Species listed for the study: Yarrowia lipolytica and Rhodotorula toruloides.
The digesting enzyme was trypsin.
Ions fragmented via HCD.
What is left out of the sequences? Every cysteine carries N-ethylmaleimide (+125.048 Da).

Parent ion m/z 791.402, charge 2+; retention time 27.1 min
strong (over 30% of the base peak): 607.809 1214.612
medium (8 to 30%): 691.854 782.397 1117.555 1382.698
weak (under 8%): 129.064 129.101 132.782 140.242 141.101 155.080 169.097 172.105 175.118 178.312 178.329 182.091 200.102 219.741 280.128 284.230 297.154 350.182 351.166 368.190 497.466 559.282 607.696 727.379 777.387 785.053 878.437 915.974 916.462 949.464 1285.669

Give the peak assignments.
175.118: y1
777.387: y9
878.437: y10
949.464: y11
1117.555: y13
559.282: y13^2
1214.612: y14
607.809: y14^2
1285.669: y15
1382.698: y16
691.854: y16^2
727.379: y17^2
200.102: b2
297.154: b3
368.190: b4
182.091: b2-H2O
280.128: b3-NH3
350.182: b4-H2O
351.166: b4-NH3
172.105: a2
782.397: parent-H2O^2
129.064: internal-AG
141.101: internal-AP-CO
169.097: internal-AP

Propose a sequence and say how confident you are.
QAPAPPAATASSAGATGR 99%

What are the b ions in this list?
b2, b3 and b4.

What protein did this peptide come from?
Mediator of RNA polymerase II transcription subunit 12 (AAT19DRAFT_13276, A0A2T0AE35, Rhodotorula toruloides), residues 1795 to 1812 (not unique: other genes encoding it, 1).

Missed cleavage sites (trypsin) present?
Zero missed sites.